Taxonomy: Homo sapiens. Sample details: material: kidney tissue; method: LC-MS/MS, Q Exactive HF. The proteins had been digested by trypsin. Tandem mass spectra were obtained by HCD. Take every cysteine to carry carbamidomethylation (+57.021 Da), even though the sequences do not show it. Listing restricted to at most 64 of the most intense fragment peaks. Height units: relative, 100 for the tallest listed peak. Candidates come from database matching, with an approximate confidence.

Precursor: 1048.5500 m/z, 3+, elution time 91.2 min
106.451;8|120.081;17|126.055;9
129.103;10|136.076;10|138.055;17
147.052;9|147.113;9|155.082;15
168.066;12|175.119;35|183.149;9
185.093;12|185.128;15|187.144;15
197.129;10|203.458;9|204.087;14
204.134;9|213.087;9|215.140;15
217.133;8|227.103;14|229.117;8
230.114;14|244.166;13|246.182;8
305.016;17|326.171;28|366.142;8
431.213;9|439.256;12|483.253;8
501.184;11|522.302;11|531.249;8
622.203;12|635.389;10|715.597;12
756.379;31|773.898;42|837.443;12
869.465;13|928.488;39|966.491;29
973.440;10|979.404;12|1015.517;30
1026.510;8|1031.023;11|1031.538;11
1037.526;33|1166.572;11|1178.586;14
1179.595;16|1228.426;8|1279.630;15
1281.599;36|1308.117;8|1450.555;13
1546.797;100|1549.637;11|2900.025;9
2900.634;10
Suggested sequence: ITTDPEVLATQLNSLPGLTYSPHVYSTPK selected as M+1
Confidence in the match: fairly confident
PTMs: none
Molecular formula: C142H224N34O46
Calculated mass: 3141.6234 Da
Matched intensity: 43%
Bond coverage: 11 of 28
Species: Homo sapiens
Interpreted peaks: 147.113 is y(1) | 244.166 is y(2) | 928.488 is y(8) | 1015.517 is y(9) | 1178.586 is y(10) | 1279.630 is y(11) | 1546.797 is y(14) | 773.898 is y(14) 2+ | 215.140 is b(2) | 431.213 is b(4) | 756.379 is b(7) | 869.465 is b(8) | 129.103 is y(1)-H2O | 197.129 is b(2)-H2O | 187.144 is a(2) | 326.171 is int PEV | 439.256 is int PEVL | 136.076 is imm Y | 1179.595 is y(10) isotope